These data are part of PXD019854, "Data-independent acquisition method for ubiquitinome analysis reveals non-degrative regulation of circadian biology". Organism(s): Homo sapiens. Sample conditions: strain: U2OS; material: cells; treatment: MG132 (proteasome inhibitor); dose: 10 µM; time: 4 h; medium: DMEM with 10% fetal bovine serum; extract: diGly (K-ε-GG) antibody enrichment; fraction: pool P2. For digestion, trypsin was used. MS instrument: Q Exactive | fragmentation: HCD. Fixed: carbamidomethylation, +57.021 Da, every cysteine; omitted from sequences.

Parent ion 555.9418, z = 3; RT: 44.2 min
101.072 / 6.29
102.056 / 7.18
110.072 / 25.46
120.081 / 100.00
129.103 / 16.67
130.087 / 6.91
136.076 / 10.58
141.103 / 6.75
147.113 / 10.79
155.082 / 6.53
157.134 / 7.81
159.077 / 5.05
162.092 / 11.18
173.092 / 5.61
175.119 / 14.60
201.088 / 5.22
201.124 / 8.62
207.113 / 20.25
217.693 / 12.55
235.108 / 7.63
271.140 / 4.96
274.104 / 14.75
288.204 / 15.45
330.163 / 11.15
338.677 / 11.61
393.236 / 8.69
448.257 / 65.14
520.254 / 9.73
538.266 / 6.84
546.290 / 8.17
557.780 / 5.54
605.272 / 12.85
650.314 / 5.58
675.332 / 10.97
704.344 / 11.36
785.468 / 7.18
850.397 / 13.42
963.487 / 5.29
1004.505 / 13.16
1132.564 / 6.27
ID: FSDAIQSK(+114.04)EEEIR (0.99)
Mods: a diglycine remnant of ubiquitin on K8 | Elemental formula: C70H112N20O27 | Monoisotopic mass: 1664.8006 Da | Precursor mass error: +1.8 ppm | Share of listed intensity explained: 42% | Cleavages seen: 7 of 12 | Precursor neutral mass: 1664.804 Da | Stretches of unproven order: F1-S2, D3-I5, S7-K8
Matched peaks: {"immonium F": 120.08, "a2": 207.11, "y2": 288.20, "int. SDA": 274.10, "y1": 175.12, "y7": 1004.51, "y5": 675.33, "y4": 546.29, "b2": 235.11, "immonium E": 102.06, "immonium Q": 101.07, "y8": 1132.56, "y8-H2O++": 557.78}